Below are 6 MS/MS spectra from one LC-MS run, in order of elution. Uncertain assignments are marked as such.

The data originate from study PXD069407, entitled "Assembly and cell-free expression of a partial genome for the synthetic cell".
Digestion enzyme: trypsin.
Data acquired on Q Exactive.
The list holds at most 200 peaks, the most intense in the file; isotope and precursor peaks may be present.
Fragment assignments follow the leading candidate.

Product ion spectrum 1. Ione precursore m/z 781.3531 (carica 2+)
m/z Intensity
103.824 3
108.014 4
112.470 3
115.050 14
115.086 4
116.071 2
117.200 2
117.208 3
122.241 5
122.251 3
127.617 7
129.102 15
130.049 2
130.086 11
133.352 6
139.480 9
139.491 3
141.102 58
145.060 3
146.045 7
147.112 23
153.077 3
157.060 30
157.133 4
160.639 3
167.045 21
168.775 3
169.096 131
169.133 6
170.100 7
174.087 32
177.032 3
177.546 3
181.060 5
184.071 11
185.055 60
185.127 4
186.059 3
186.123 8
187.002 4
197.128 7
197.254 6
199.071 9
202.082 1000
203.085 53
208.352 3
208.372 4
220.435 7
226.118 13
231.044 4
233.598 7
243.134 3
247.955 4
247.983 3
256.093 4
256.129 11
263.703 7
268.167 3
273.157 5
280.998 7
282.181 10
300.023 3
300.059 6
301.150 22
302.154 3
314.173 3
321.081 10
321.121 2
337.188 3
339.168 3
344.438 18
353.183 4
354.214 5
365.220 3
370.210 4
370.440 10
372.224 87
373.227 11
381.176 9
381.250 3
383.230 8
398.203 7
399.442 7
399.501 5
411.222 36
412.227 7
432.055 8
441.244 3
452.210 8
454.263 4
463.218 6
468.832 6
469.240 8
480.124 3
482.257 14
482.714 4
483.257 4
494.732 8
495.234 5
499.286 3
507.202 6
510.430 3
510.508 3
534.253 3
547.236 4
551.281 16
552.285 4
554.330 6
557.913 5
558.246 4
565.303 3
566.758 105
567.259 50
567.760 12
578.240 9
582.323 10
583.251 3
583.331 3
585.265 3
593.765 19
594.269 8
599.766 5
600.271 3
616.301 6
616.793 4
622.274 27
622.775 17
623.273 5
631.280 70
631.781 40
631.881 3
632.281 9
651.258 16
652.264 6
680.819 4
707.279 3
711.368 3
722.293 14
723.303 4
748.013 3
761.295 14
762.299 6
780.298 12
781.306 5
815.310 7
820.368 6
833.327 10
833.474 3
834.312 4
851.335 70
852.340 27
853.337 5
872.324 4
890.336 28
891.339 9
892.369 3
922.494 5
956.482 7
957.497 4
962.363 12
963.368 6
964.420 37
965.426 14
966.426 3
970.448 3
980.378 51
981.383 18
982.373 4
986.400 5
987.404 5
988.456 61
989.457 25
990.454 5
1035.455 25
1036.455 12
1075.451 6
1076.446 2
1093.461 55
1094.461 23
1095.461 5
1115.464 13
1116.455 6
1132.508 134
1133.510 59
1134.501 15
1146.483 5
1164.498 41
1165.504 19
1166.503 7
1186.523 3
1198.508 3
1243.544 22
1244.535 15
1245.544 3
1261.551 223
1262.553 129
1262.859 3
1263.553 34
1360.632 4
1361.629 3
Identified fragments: [(147.112, "y1"), (372.224, "y3"), (851.335, "y5"), (980.378, "y6"), (1093.461, "y7"), (547.236, "y7^2+"), (1164.498, "y8"), (1261.551, "y9"), (631.280, "y9^2+"), (680.819, "y10^2+"), (202.082, "b2"), (301.150, "b3"), (398.203, "b4"), (469.240, "b5"), (582.323, "b6"), (711.368, "b7"), (129.102, "y1-18"), (130.086, "y1-17"), (354.214, "y3-18"), (834.312, "y5-17"), (962.363, "y6-18"), (1075.451, "y7-18"), (1146.483, "y8-18"), (1243.544, "y9-18"), (622.274, "y9-18^2+"), (184.071, "b2-18"), (185.055, "b2-17"), (381.176, "b4-17"), (452.210, "b5-17"), (174.087, "a2"), (273.157, "a3"), (370.210, "a4"), (441.244, "a5"), (554.330, "a6"), (141.102, "internal PA-28"), (157.133, "internal AL-28"), (169.096, "internal PA"), (169.133, "internal VP-28"), (185.127, "internal AL"), (197.128, "internal VP"), (226.118, "internal PQ"), (243.134, "internal LE"), (268.167, "internal VPA"), (282.181, "internal PAL"), (381.250, "internal VPAL"), (411.222, "internal PALE"), (480.124, "internal AC[Glutathione]"), (482.257, "internal PALEA"), (890.336, "internal PALEAC[Glutathione]"), (170.100, "internal PA M+1"), (186.059, "b2-17 M+1"), (203.085, "b2 M+1"), (302.154, "b3 M+1"), (373.227, "y3 M+1"), (412.227, "internal PALE M+1"), (483.257, "internal PALEA M+1"), (583.331, "b6 M+1"), (622.775, "y9-18^2+ M+1"), (623.273, "y9-18^2+ M+2"), (631.781, "y9^2+ M+1"), (632.281, "y9^2+ M+2"), (852.340, "y5 M+1"), (853.337, "y5 M+2"), (891.339, "internal PALEAC[Glutathione] M+1"), (963.368, "y6-18 M+1"), (981.383, "y6 M+1"), (1076.446, "y7-18 M+1"), (1094.461, "y7 M+1"), (1095.461, "y7 M+2"), (1165.504, "y8 M+1"), (1166.503, "y8 M+2"), (1262.553, "y9 M+1"), (1263.553, "y9 M+2")]
Peptide call: SNVPALEAC[Glutathione]PQK (prob. 90%)
Theoretical neutral mass: 1560.6912 Da; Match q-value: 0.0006

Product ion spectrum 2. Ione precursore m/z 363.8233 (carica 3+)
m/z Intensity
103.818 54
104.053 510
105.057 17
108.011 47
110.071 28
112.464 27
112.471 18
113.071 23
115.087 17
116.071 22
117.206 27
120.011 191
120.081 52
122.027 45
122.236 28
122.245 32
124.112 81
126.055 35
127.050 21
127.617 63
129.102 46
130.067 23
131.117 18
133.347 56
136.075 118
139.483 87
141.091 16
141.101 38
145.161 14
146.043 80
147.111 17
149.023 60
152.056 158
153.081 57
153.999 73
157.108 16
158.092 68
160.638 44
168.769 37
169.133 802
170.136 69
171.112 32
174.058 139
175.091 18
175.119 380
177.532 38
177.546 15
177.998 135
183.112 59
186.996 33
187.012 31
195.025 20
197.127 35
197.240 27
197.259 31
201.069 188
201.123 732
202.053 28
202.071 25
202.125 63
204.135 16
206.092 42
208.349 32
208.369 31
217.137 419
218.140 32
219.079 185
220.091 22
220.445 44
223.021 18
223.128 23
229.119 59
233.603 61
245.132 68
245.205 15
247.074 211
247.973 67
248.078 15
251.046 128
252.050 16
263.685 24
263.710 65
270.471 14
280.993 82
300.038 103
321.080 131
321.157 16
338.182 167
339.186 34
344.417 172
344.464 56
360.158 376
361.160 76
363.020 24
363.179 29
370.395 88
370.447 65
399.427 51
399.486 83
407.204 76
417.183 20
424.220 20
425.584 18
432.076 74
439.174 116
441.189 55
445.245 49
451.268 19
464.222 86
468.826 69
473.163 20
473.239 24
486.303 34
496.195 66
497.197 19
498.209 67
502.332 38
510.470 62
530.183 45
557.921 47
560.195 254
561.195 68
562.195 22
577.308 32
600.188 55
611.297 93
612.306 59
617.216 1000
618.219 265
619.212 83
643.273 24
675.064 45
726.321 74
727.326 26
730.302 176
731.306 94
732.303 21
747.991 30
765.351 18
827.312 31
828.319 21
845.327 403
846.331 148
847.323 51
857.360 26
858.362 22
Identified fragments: [(175.119, "y1"), (338.182, "y2"), (560.195, "y3"), (617.216, "y4"), (730.302, "y5"), (845.327, "y6"), (245.132, "b2"), (360.158, "b3"), (473.239, "b4"), (157.108, "y1-18"), (158.092, "y1-17"), (321.157, "y2-17"), (600.188, "y4-17"), (827.312, "y6-18"), (217.137, "a2"), (445.245, "a4"), (417.183, "internal MDLG"), (104.053, "imm M"), (136.075, "imm Y"), (105.057, "imm M M+1"), (218.140, "a2 M+1"), (339.186, "y2 M+1"), (361.160, "b3 M+1"), (561.195, "y3 M+1"), (562.195, "y3 M+2"), (618.219, "y4 M+1"), (731.306, "y5 M+1"), (732.303, "y5 M+2"), (828.319, "y6-18 M+1"), (846.331, "y6 M+1")]
Peptide call: LMDLGC[Cysteinyl]YR (prob. 90%)
Theoretical neutral mass: 1088.4453 Da; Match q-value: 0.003

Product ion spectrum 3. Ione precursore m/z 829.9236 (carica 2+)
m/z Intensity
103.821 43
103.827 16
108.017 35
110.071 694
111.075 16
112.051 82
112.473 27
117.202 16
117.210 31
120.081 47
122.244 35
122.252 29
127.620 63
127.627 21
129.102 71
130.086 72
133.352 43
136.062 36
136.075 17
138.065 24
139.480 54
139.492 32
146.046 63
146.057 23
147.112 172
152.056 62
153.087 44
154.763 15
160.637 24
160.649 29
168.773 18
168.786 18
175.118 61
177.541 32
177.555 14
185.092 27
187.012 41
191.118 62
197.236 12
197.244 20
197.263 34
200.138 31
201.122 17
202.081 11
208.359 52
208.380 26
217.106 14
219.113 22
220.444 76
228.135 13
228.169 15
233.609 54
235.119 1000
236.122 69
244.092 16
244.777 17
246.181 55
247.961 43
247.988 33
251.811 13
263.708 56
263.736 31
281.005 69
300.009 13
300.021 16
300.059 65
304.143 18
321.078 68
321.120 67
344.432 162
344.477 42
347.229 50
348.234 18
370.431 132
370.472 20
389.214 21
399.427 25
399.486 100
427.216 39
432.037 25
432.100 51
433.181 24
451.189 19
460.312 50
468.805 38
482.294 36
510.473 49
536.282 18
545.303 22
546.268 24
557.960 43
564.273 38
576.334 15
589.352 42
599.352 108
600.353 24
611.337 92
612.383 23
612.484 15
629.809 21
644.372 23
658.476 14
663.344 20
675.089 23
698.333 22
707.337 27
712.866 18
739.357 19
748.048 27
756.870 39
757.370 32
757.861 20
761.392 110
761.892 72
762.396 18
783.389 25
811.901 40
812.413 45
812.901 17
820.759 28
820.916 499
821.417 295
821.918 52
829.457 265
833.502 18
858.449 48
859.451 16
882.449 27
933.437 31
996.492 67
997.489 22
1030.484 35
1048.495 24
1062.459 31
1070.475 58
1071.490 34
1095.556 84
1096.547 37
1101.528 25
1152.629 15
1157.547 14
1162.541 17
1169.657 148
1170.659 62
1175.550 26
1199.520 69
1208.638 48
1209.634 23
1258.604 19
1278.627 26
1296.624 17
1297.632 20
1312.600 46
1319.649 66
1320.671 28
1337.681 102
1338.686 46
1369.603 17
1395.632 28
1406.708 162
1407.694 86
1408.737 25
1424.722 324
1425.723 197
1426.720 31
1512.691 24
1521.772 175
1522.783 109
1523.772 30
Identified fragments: [(147.112, "y1"), (246.181, "y2"), (347.229, "y3"), (460.312, "y4"), (611.337, "y5"), (783.389, "y7"), (882.449, "y8"), (996.492, "y9"), (1095.556, "y10"), (1208.638, "y11"), (1337.681, "y12"), (1424.722, "y13"), (712.866, "y13^2+"), (1521.772, "y14"), (761.392, "y14^2+"), (235.119, "b2"), (451.189, "b4"), (564.273, "b5"), (663.344, "b6"), (1048.495, "b10"), (1199.520, "b11"), (1312.600, "b12"), (707.337, "b13^2+"), (756.870, "b14^2+"), (129.102, "y1-18"), (130.086, "y1-17"), (228.169, "y2-18"), (1320.671, "y12-17"), (1406.708, "y13-18"), (1407.694, "y13-17"), (217.106, "b2-18"), (304.143, "b3-18"), (433.181, "b4-18"), (546.268, "b5-18"), (858.449, "b8-18"), (1030.484, "b10-18"), (1395.632, "b13-18"), (698.333, "b13-18^2+"), (536.282, "a5"), (820.916, "precursor-18^2+"), (185.092, "internal PS"), (201.122, "internal TV"), (427.216, "internal PSEI"), (110.071, "imm H"), (111.075, "imm H M+1"), (236.122, "b2 M+1"), (348.234, "y3 M+1"), (757.370, "b14^2+ M+1"), (761.892, "y14^2+ M+1"), (762.396, "y14^2+ M+2"), (821.417, "precursor-18^2+ M+1"), (821.918, "precursor-18^2+ M+2"), (859.451, "b8-18 M+1"), (997.489, "y9 M+1"), (1209.634, "y11 M+1"), (1338.686, "y12 M+1"), (1425.723, "y13 M+1"), (1426.720, "y13 M+2"), (1522.783, "y14 M+1")]
Peptide call: HPSEIVNVGDEITVK + a sodium ion in place of a proton (+21.982 Da) (site open) (prob. 90%)

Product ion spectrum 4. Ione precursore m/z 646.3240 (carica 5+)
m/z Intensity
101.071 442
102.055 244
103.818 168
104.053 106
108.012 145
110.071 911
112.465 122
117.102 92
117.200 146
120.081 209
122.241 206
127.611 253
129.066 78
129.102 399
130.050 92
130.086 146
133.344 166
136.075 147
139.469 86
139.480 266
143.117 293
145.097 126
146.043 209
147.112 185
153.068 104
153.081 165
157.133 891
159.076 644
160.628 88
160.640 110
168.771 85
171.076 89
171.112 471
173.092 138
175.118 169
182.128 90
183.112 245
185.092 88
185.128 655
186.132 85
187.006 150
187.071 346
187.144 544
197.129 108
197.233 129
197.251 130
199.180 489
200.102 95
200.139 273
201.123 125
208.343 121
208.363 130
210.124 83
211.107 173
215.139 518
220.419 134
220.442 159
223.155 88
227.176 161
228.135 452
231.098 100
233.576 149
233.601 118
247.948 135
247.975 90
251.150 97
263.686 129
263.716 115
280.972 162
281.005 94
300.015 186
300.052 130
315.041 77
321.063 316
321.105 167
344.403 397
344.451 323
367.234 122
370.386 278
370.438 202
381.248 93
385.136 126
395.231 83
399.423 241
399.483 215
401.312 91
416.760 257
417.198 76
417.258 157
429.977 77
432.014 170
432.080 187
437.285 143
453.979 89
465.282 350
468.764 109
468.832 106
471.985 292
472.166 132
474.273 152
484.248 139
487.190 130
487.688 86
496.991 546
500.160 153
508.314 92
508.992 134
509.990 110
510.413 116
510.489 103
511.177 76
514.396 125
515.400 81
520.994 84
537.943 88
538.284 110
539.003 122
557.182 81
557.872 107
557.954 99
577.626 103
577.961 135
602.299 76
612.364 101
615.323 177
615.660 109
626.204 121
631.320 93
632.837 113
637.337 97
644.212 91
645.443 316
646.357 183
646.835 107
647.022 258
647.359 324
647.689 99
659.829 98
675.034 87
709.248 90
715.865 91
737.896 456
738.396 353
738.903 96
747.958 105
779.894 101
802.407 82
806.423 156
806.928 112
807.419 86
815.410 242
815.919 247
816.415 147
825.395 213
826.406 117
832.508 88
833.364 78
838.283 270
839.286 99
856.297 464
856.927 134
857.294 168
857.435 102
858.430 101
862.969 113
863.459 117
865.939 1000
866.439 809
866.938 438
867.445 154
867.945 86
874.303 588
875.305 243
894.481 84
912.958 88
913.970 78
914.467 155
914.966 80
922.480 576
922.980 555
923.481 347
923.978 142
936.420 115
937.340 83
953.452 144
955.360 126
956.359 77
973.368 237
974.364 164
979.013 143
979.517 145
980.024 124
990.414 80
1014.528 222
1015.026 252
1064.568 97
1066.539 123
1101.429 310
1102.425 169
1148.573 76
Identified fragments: [(147.112, "y1"), (484.248, "y4"), (631.320, "y5"), (211.107, "y5^3+"), (825.395, "y7"), (953.452, "y8"), (1066.539, "y9"), (602.299, "y10^2+"), (715.865, "y12^2+"), (779.894, "y13^2+"), (815.410, "y14^2+"), (865.939, "y15^2+"), (577.626, "y15^3+"), (922.480, "y16^2+"), (615.323, "y16^3+"), (979.013, "y17^2+"), (1014.528, "y18^2+"), (187.071, "b2"), (500.160, "b5"), (557.182, "b6"), (644.212, "b7"), (874.303, "b9"), (973.368, "b10"), (1101.429, "b11"), (129.102, "y1-18"), (130.086, "y1-17"), (936.420, "y8-17"), (856.927, "y15-18^2+"), (626.204, "b7-18"), (856.297, "b9-18"), (955.360, "b10-18"), (159.076, "a2"), (472.166, "a5"), (385.136, "internal AN[Ammonia-loss]DT"), (417.198, "internal STEV"), (101.071, "imm Q"), (102.055, "imm E"), (110.071, "imm H"), (120.081, "imm F"), (577.961, "y15^3+ M+1"), (615.660, "y16^3+ M+1"), (815.919, "y14^2+ M+1"), (816.415, "y14^2+ M+2"), (857.294, "b9-18 M+1"), (857.435, "y15-18^2+ M+1"), (866.439, "y15^2+ M+1"), (866.938, "y15^2+ M+2"), (867.445, "y15^2+ M+3"), (875.305, "b9 M+1"), (922.980, "y16^2+ M+1"), (923.481, "y16^2+ M+2"), (923.978, "y16^2+ M+3"), (956.359, "b10-18 M+1"), (974.364, "b10 M+1"), (979.517, "y17^2+ M+1"), (980.024, "y17^2+ M+2"), (1015.026, "y18^2+ M+1"), (1102.425, "b11 M+1")]
Peptide call: DAN[Ammonia-loss]DTGSTEVQVALLTAQINHLQGHFAEHK (prob. 35%)

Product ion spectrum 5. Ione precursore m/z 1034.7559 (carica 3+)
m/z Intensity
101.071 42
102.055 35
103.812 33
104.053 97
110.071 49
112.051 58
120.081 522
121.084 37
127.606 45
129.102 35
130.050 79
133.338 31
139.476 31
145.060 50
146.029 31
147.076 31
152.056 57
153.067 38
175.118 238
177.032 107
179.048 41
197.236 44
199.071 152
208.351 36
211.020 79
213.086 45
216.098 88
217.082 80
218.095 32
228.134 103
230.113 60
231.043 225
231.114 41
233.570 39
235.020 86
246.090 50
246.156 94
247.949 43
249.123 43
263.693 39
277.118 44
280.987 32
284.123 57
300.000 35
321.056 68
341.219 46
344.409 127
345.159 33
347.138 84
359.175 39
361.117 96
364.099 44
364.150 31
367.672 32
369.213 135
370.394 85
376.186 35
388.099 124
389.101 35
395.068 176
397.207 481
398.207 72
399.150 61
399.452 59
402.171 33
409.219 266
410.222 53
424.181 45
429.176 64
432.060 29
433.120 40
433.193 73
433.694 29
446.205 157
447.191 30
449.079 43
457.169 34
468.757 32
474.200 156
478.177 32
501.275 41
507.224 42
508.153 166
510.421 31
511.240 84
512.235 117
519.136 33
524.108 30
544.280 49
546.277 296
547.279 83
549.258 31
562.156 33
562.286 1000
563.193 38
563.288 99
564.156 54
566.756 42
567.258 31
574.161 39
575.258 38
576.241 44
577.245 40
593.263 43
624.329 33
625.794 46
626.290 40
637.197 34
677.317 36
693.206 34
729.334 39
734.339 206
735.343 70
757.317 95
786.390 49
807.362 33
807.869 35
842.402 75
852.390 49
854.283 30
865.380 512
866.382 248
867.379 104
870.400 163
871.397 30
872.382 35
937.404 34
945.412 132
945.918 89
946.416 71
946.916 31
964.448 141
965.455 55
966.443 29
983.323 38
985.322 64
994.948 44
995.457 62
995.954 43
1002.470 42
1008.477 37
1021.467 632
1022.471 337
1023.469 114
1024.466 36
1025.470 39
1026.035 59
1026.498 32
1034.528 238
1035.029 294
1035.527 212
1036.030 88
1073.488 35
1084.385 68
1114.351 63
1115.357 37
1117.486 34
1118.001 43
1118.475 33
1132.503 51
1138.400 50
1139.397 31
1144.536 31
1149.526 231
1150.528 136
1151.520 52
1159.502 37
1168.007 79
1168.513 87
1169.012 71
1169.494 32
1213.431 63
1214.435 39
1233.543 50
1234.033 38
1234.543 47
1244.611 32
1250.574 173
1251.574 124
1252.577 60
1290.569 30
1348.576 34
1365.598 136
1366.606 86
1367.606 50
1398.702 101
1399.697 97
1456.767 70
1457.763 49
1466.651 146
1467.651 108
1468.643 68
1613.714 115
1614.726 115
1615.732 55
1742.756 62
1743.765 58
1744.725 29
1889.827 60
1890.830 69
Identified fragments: [(175.118, "y1"), (246.156, "y2"), (409.219, "y3"), (546.277, "y4"), (677.317, "y5"), (734.339, "y6"), (367.672, "y6^2+"), (865.380, "y7"), (433.193, "y7^2+"), (964.448, "y8"), (1021.467, "y9"), (511.240, "y9^2+"), (1149.526, "y10"), (1250.574, "y11"), (625.794, "y11^2+"), (1365.598, "y12"), (1466.651, "y13"), (1613.714, "y14"), (807.362, "y14^2+"), (1742.756, "y15"), (1889.827, "y16"), (945.412, "y16^2+"), (994.948, "y17^2+"), (1117.486, "y19^2+"), (1168.007, "y20^2+"), (1233.543, "y21^2+"), (524.108, "b2"), (637.197, "b3"), (983.323, "b6"), (1213.431, "b8"), (1132.503, "y10-17"), (566.756, "y10-17^2+"), (1348.576, "y12-17"), (1159.502, "y20-17^2+"), (199.071, "internal TD-18"), (216.098, "internal TN"), (217.082, "internal TD"), (218.095, "internal NM-28"), (230.113, "internal TQ"), (231.114, "internal MV"), (246.090, "internal NM"), (249.123, "internal FT"), (277.118, "internal FE"), (345.159, "internal NMV"), (347.138, "internal MTN"), (364.150, "internal FTD"), (376.186, "internal VFE"), (446.205, "internal TNMV"), (457.169, "internal MGMH"), (478.177, "internal MTNM"), (507.224, "internal MVFE"), (101.071, "imm Q"), (102.055, "imm E"), (104.053, "imm M"), (110.071, "imm H"), (120.081, "imm F"), (121.084, "imm F M+1"), (410.222, "y3 M+1"), (433.694, "y7^2+ M+1"), (547.279, "y4 M+1"), (567.258, "y10-17^2+ M+1"), (626.290, "y11^2+ M+1"), (735.343, "y6 M+1"), (807.869, "y14^2+ M+1"), (866.382, "y7 M+1"), (867.379, "y7 M+2"), (945.918, "y16^2+ M+1"), (946.416, "y16^2+ M+2"), (946.916, "y16^2+ M+3"), (965.455, "y8 M+1"), (995.457, "y17^2+ M+1"), (995.954, "y17^2+ M+2"), (1022.471, "y9 M+1"), (1023.469, "y9 M+2"), (1024.466, "y9 M+3"), (1150.528, "y10 M+1"), (1168.513, "y20^2+ M+1"), (1169.012, "y20^2+ M+2"), (1214.435, "b8 M+1"), (1251.574, "y11 M+1"), (1252.577, "y11 M+2"), (1366.606, "y12 M+1"), (1367.606, "y12 M+2"), (1467.651, "y13 M+1"), (1468.643, "y13 M+2"), (1614.726, "y14 M+1"), (1615.732, "y14 M+2"), (1743.765, "y15 M+1"), (1890.830, "y16 M+1")]
Peptide call: C[Glutathione]DLMTNMVFEFTDTQGVMGMHYAR (prob. 80%)

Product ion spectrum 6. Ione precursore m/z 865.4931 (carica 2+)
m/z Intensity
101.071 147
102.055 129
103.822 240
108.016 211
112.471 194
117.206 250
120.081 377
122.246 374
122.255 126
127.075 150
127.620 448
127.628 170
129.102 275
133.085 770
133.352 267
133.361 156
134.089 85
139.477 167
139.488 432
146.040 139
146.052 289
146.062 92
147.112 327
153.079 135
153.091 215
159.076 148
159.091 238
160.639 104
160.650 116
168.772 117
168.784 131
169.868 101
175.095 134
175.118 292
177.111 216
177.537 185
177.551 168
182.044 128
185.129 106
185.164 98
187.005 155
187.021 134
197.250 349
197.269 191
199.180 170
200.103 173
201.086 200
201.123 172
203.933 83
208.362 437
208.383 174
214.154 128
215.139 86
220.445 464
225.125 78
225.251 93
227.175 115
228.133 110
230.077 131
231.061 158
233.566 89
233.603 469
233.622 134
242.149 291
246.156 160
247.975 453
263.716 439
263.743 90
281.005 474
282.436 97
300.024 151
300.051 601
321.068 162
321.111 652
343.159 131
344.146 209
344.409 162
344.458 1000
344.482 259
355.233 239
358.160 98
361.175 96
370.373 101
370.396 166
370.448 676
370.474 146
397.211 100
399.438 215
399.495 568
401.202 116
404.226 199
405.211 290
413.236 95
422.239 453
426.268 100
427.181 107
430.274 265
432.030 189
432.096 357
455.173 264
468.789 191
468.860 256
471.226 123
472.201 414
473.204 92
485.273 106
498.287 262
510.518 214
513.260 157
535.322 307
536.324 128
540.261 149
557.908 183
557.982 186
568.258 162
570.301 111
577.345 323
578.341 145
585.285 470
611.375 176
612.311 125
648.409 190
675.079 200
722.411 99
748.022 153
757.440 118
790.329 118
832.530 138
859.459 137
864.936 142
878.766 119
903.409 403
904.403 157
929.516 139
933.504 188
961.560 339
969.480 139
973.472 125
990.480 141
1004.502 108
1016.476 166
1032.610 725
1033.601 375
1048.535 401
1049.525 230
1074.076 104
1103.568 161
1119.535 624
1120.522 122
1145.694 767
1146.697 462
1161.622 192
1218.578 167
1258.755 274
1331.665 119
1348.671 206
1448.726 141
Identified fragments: [(147.112, "y1"), (422.239, "y3"), (535.322, "y4"), (648.409, "y5"), (832.530, "y7"), (961.560, "y8"), (1032.610, "y9"), (1145.694, "y10"), (1258.755, "y11"), (231.061, "b2"), (344.146, "b3"), (472.201, "b4"), (585.285, "b5"), (969.480, "b9"), (129.102, "y1-18"), (404.226, "y3-18"), (405.211, "y3-17"), (455.173, "b4-17"), (568.258, "b5-17"), (355.233, "internal IQI"), (426.268, "internal QIIA"), (101.071, "imm Q"), (102.055, "imm E"), (120.081, "imm F"), (473.204, "b4 M+1"), (536.324, "y4 M+1"), (1146.697, "y10 M+1")]
Peptide call: N[Deamidated]DIQIIAEALLIQFK (prob. 98%)
Theoretical neutral mass: 1728.9662 Da; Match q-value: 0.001